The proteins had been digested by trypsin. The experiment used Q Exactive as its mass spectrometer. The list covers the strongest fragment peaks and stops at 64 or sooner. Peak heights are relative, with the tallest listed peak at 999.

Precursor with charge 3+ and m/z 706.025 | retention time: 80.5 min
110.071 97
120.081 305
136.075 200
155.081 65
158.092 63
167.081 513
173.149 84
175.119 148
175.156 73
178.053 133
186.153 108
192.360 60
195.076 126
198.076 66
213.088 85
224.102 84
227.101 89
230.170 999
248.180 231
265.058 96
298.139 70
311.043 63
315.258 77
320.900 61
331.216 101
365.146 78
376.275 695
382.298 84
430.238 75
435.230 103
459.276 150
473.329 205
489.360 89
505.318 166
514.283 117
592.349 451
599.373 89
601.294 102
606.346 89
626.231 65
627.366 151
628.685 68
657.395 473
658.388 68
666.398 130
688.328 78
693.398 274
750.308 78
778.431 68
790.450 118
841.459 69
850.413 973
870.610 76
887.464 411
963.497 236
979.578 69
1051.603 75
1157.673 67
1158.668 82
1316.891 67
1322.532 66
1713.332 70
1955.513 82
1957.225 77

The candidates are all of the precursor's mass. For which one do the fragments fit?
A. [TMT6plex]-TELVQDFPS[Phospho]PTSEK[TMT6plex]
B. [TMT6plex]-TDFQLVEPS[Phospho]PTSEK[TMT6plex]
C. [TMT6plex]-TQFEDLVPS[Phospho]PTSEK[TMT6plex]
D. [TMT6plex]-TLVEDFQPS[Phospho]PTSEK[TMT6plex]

Best fit: C

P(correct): 99%
Marked peaks:
120.081  imm. F
230.170  cleaved tag
331.216  b1
376.275  y1
430.238  y6-H3PO4²⁺
459.276  b2
505.318  y2
592.349  y3
606.346  b3
693.398  y4
790.450  y5
850.413  b5
963.497  b6